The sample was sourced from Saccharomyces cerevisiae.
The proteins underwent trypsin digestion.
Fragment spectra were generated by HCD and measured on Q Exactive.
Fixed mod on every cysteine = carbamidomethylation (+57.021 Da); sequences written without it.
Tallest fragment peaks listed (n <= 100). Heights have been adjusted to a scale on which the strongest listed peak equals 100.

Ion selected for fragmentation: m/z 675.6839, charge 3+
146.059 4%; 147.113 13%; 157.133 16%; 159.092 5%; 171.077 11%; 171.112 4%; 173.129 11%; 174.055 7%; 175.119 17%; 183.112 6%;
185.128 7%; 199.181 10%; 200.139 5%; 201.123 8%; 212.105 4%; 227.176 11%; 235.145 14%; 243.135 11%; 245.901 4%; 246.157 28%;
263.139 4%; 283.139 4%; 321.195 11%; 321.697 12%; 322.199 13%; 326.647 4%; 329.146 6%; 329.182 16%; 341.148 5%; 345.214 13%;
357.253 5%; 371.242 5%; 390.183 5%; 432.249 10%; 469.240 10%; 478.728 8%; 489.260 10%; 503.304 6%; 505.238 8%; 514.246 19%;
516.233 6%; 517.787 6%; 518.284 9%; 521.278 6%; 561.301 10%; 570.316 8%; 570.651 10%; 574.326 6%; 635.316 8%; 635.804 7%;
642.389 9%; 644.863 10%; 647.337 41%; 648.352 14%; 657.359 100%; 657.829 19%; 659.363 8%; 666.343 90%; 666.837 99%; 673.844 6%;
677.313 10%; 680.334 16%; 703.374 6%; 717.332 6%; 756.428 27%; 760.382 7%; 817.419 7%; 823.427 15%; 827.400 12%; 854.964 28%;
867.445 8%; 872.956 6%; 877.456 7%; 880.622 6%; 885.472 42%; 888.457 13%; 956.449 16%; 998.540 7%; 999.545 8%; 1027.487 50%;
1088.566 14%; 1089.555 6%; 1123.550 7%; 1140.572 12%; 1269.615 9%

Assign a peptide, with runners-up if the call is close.
KPQDPNFEAIEVPQSPTK, probability 99%

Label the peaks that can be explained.
m/z 147.113: y1
m/z 345.214: y3
m/z 432.249: y4
m/z 657.359: y6
m/z 329.182: y6 2+
m/z 756.428: y7
m/z 885.472: y8
m/z 469.240: b4
m/z 680.334: b6
m/z 827.400: b7
m/z 956.449: b8
m/z 478.728: b8 2+
m/z 1027.487: b9
m/z 514.246: b9 2+
m/z 1140.572: b10
m/z 1269.615: b11
m/z 635.316: b11 2+
m/z 505.238: b9-H2O 2+
m/z 1123.550: b10-NH3
m/z 341.148: internal PQD

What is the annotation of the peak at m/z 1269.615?
m/z: 1269.615 | Ion: b11 | Description: the first 11 residues (KPQDPNFEAIE), charge 1+

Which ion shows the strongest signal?
m/z 657.359 represents y6, namely the last 6 residues (PQSPTK), charge 1+.

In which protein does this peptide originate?
Minichromosome maintenance protein 10 (MCM10, P32354), residues 52 to 69.